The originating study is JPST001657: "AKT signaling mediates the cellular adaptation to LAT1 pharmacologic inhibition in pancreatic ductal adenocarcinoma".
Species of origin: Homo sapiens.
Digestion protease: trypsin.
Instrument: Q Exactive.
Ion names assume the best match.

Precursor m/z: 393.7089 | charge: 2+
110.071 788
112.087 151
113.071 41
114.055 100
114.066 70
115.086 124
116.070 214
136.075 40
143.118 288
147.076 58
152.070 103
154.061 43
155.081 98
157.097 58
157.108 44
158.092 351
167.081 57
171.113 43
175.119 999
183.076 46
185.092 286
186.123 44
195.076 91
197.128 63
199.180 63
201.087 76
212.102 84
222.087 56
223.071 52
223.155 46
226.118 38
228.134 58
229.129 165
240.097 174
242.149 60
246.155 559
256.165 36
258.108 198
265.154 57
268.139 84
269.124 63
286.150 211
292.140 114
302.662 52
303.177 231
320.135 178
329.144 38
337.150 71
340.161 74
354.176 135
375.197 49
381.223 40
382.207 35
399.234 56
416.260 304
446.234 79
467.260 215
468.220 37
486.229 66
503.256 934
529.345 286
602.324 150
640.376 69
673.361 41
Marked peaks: y1 +R = 175.119, y2 +A = 246.155, y3 +E = 375.197, y4 +A = 446.234, y5 +G = 503.256, y6 +V = 602.324, y7 +A = 673.361, b1 +(+42.01)-A = 114.055, b2 +A = 185.092, y1-H2O = 157.108, y1-NH3 = 158.092, y2-NH3 = 229.129, y5-NH3 = 486.229, b2-H2O = 167.081, a2 = 157.097, a3 = 256.165, AV-CO internal = 143.118, AV internal = 171.113, AE-H2O internal = 183.076, AE internal = 201.087, AVG internal = 228.134, GAE-H2O internal = 240.097, GAE internal = 258.108, GAEA internal = 329.144, immonium R-NH3 = 112.087
Rank 1: (+42.01)-AAVGAEAR
How sure: 0.99
PTMs: acetylation on the N-terminus
Formula: C32H55N11O12
Mass error: +0.1 ppm
Backbone bonds with an ion: 7 of 7
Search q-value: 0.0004
Protein match: Histone-lysine N-methyltransferase SUV39H2 (SUV39H2, Q9H5I1)
Precursor neutral mass: 785.403 Da
Residues whose order the peaks leave open: none